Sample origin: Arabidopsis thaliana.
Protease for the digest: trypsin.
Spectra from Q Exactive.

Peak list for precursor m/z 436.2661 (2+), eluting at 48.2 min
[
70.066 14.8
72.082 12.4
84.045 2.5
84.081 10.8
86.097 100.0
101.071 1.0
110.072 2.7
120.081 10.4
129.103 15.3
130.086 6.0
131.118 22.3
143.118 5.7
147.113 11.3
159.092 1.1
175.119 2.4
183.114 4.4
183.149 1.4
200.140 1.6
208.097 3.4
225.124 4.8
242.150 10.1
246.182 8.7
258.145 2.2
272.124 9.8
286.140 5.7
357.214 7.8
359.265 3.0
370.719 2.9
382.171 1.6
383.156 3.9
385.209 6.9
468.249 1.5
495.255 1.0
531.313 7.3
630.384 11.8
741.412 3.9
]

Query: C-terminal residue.
Lysine (K)

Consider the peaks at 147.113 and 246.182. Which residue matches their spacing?
They sit 99.069 apart, and that matches valine (V) (residue mass 99.068).

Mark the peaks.
y1 +K 147.113, y2 +V 246.182, y3 +I 359.265, y5 +GD 531.313, y6 +V 630.384, b2 +LQ 242.150, y1-H2O 129.103, y1-NH3 130.086, y7-NH3 741.412, y7-H2O^2 370.719, b2-NH3 225.124, b5-H2O 495.255, internal-VGD 272.124, internal-GDI 286.140, internal-VGDI 385.209, immonium V 72.082, immonium Q-NH3 84.045, immonium K-NH3 84.081, immonium L/I 86.097, immonium Q 101.071

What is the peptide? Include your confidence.
LQVGDIVK
Reliability: 99%

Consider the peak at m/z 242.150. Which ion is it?
Ion: b2. m/z: 242.150. Corresponds to the first 2 residues (LQ), charge 1+.

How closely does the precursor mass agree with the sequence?
The m/z should be 436.2660 in theory, so the error is +0.2 ppm.

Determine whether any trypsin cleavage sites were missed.
Zero.